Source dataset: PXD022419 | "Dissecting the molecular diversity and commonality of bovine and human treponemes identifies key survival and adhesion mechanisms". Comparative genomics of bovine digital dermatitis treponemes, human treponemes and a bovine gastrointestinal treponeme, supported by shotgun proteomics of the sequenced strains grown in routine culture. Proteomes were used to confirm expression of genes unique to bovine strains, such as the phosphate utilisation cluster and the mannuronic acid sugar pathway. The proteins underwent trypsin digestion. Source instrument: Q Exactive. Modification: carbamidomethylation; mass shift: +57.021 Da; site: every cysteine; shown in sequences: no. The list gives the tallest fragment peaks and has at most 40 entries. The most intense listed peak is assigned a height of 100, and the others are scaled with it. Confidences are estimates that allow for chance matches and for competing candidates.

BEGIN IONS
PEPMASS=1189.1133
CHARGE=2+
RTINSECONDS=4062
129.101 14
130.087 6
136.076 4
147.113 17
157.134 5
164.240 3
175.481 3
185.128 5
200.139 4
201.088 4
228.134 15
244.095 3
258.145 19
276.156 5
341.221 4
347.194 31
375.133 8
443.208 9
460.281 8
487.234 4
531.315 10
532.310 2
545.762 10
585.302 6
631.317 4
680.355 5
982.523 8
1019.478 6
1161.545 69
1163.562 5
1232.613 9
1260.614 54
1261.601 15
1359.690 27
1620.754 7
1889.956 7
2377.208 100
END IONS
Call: VAREEGFTEAAVVMENIAIAEK
Certainty: good
Formula: C103H169N27O35S; Explained intensity: 83%; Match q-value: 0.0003; Precursor neutral mass: 2376.212 Da; Order not fixed by the main ion series: V1-E5, G6-E9, M14-I17
Assignments:
m/z 129.101: y1-H2O
m/z 130.087: y1-NH3
m/z 147.113: y1
m/z 157.134: int(IA-CO)
m/z 185.128: int(IA)
m/z 200.139: int(NI-CO)
m/z 201.088: int(EA)
m/z 228.134: int(NI)
m/z 244.095: int(EN)
m/z 258.145: y2-H2O
m/z 276.156: y2
m/z 341.221: int(AAVV)
m/z 347.194: y3
m/z 375.133: int(MEN)
m/z 460.281: y4
m/z 531.315: y5
m/z 585.302: b5
m/z 680.355: b13²⁺
m/z 1019.478: b9
m/z 1161.545: b11
m/z 1260.614: b12
m/z 1359.690: b13
m/z 2377.208: prec